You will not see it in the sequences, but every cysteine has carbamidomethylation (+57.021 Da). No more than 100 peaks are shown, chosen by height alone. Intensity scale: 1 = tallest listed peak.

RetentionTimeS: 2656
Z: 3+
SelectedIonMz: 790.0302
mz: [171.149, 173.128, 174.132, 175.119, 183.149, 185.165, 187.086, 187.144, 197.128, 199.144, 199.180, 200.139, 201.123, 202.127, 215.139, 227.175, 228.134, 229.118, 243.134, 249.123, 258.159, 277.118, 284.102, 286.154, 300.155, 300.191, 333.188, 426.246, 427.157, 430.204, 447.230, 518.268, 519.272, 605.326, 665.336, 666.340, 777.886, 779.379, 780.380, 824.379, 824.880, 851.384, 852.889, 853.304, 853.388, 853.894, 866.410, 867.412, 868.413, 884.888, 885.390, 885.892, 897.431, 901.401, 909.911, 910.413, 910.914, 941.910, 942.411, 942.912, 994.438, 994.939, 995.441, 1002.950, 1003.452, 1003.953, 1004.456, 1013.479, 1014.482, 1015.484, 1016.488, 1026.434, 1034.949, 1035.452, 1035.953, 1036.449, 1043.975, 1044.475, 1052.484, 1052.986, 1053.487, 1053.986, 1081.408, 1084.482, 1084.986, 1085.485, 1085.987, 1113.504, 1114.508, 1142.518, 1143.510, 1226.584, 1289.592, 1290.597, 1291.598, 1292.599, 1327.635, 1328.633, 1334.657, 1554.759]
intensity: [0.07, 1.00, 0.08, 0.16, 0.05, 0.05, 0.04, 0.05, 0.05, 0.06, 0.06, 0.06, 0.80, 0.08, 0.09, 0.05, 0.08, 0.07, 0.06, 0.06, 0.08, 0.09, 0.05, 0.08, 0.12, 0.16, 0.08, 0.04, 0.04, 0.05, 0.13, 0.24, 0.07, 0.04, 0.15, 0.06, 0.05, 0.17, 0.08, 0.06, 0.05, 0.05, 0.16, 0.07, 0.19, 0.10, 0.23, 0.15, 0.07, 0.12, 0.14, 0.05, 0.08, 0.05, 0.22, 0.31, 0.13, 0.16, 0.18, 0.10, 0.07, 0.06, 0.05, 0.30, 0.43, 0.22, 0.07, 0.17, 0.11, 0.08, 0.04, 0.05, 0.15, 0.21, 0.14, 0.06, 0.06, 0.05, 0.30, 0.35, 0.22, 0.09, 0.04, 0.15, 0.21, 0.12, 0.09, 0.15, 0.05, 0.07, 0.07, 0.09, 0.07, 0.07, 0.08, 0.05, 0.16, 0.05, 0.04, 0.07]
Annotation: no assignments
Candidate: not identified
Neutral mass: 2367.069 Da

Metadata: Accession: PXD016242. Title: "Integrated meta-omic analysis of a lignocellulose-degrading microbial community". Conditions of this sample: organism: SEM1b microbial consortium (Ruminiclostridium thermocellum, Coprothermobacter proteolyticus, Methanothermobacter thermautotrophicus and others); material: cells from culture; medium: spruce cellulose medium; time: 18 h. Peptides were generated by digestion with trypsin. Fragment spectra were generated by HCD and measured on Q Exactive.